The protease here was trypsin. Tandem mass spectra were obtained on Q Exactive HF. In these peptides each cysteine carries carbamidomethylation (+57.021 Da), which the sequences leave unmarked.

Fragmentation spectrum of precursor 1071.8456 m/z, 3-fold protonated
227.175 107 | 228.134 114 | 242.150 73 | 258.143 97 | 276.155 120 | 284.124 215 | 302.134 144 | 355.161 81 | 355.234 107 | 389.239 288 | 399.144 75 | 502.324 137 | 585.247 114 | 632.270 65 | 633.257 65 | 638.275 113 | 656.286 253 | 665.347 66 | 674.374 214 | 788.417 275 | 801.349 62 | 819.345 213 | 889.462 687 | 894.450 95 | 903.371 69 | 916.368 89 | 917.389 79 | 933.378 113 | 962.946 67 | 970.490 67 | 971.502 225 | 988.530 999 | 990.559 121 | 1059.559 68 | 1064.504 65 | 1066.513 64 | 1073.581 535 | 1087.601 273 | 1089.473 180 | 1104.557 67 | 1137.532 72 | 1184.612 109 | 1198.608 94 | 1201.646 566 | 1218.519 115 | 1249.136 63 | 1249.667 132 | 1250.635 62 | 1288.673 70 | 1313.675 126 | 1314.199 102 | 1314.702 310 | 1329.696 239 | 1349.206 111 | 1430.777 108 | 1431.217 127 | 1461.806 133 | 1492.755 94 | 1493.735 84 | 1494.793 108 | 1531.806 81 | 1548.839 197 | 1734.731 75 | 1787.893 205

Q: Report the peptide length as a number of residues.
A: The peptide is 30 residues long.

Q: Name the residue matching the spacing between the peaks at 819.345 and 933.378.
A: The gap comes to 114.033. The residue that fits is asparagine (N), residue mass 114.043.

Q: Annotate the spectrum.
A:
m/z 276.155: y2+
m/z 389.239: y3+
m/z 502.324: y4+
m/z 674.374: y6+
m/z 788.417: y7+
m/z 889.462: y8+
m/z 988.530: y9+
m/z 1087.601: y10+
m/z 1201.646: y11+
m/z 1314.702: y12+
m/z 1461.806: y13+
m/z 1548.839: y14+
m/z 302.134: b3+
m/z 585.247: b6+
m/z 656.286: b7+
m/z 819.345: b8+
m/z 933.378: b9+
m/z 1089.473: b11+
m/z 1218.519: b12+
m/z 258.143: y2-H2O+
m/z 971.502: y9-NH3+
m/z 1184.612: y11-NH3+
m/z 1531.806: y14-NH3+
m/z 284.124: b3-H2O+
m/z 638.275: b7-H2O+
m/z 801.349: b8-H2O+
m/z 916.368: b9-NH3+
m/z 1734.731: b17-H2O+
m/z 227.175: IL internal
m/z 228.134: LN internal
m/z 355.161: PADA internal
m/z 632.270: PADAYN internal

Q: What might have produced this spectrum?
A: SVDPADAYNGVECSSLSFLNVVTNGDILEK - 0.99

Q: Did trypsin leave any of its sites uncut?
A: No missed sites.

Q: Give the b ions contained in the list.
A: b3, b6, b7, b8, b9, b11 and b12.

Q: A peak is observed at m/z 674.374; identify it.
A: m/z 674.374 is labelled y6+, which refers to the last 6 residues (GDILEK), charge 1+.